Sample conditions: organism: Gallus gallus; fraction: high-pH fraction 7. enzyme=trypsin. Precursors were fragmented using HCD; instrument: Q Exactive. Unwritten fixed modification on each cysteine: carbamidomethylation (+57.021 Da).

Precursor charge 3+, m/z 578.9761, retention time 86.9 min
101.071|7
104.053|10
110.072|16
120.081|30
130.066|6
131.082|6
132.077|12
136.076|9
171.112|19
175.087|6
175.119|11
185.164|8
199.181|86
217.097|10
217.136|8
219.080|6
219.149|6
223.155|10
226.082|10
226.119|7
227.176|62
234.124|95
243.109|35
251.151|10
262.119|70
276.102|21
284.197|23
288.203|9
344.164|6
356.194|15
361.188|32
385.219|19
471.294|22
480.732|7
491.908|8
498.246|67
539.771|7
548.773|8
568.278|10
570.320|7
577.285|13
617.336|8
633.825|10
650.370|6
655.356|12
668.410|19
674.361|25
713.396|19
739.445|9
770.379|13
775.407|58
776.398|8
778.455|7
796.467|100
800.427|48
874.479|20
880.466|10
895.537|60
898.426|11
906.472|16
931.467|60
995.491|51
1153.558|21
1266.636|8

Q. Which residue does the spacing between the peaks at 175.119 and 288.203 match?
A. The step is 113.084; leucine or isoleucine (L/I) has residue mass 113.084 and matches it.

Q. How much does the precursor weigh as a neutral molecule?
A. It is 1733.906 Da, since (m/z − 1.00728) × 3 gives that value.

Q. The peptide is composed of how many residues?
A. 15 amino acid residues.

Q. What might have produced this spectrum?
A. ILNQLGTPQDTHELR - 99%

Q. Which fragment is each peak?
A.
175.119 y1
288.203 y2
655.356 y5
770.379 y6
995.491 y8
498.246 y8++
548.773 y9++
1153.558 y10
577.285 y10++
1266.636 y11
633.825 y11++
227.176 b2
539.771 y9-H2O++
568.278 y10-H2O++
199.181 a2
356.194 internal LNQ
101.071 Q immonium
110.072 H immonium

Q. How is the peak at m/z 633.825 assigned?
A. m/z 633.825 corresponds to y11++, i.e. the last 11 residues (LGTPQDTHELR), charge 2+.